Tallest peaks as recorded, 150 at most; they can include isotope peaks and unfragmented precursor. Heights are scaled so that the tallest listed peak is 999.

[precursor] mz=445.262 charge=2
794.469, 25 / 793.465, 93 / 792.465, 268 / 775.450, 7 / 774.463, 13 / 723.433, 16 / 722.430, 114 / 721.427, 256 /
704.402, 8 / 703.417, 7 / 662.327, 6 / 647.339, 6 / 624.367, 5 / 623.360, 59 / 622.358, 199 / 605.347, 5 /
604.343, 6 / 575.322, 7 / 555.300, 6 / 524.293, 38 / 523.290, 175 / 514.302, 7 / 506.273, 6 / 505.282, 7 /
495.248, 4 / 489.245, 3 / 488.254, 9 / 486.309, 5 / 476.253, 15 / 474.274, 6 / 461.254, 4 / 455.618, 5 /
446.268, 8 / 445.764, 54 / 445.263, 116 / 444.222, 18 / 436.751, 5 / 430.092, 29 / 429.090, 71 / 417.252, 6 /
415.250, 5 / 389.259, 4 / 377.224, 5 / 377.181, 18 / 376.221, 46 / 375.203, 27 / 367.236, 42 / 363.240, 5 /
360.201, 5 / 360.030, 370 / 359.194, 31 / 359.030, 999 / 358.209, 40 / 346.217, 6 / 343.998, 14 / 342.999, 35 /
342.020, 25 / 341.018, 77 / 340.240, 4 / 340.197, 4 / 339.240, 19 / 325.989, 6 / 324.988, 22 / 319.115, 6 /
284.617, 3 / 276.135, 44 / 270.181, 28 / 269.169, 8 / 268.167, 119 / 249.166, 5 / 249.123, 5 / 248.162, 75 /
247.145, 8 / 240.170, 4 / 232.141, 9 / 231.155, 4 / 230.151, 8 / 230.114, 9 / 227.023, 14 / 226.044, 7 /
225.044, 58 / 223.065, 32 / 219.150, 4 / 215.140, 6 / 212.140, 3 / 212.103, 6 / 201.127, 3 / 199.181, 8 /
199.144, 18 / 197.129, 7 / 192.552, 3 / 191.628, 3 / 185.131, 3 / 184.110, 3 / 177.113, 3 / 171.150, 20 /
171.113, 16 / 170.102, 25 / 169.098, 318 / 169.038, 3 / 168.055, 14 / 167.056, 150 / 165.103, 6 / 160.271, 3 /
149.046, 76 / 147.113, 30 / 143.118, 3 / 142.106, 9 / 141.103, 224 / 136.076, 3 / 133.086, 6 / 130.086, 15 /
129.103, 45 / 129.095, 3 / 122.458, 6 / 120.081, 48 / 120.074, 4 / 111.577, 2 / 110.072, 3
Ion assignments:
m/z 169.098: b2
m/z 792.465: y7
m/z 721.427: y6
m/z 141.103: a2
m/z 622.358: y5
m/z 523.290: y4
m/z 268.167: b3
m/z 445.263: parent 2+
m/z 722.430: y6 isotope
m/z 793.465: y7 isotope
m/z 248.162: y2
m/z 623.360: y5 isotope
m/z 445.764: parent 2+ isotope
m/z 120.081: Imm-F
m/z 376.221: y3
m/z 129.103: y1-H2O
m/z 276.135: internal-FQ
m/z 367.236: b4
m/z 358.209: y3-H2O
m/z 524.293: y4 isotope
m/z 359.194: y3-NH3
m/z 147.113: y1
m/z 270.181: internal-AVV
m/z 375.203: internal-VFQ
m/z 794.469: y7 2nd isotope
m/z 170.102: b2 isotope
m/z 171.150: internal-VV-CO
m/z 339.240: a4
m/z 377.181: internal-FQT
m/z 199.144: internal-VV
m/z 723.433: y6 2nd isotope
m/z 171.113: internal-AV
m/z 476.253: internal-VFQT
m/z 130.086: y1-NH3
m/z 142.106: a2 isotope
m/z 230.114: internal-QT
m/z 230.151: y2-H2O
m/z 269.169: b3 isotope
m/z 704.402: y6-NH3
m/z 446.268: parent 2+ 2nd isotope
m/z 247.145: internal-VF
m/z 505.282: y4-H2O
m/z 703.417: y6-H2O
m/z 514.302: b5
m/z 212.103: internal-QT-H2O
m/z 417.252: internal-AVVF
m/z 474.274: internal-VVFQ
m/z 604.343: y5-H2O
m/z 346.217: internal-VVF
m/z 624.367: y5 2nd isotope
m/z 377.224: y3 isotope
m/z 605.347: y5-H2O isotope
m/z 249.166: y2 isotope
m/z 486.309: a5
m/z 436.751: parent-NH3 2+
m/z 240.170: a3
m/z 340.240: a4 isotope
m/z 219.150: internal-VF-CO
m/z 143.118: internal-AV-CO
Hits:
1. PAVVFQTK, high, 99%
Calculated monoisotopic mass: 888.5069 Da
Bond coverage: 7 of 7
Residues the ladder does not order: none

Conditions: organism=Homo sapiens. The spectra were recorded with HCD fragmentation.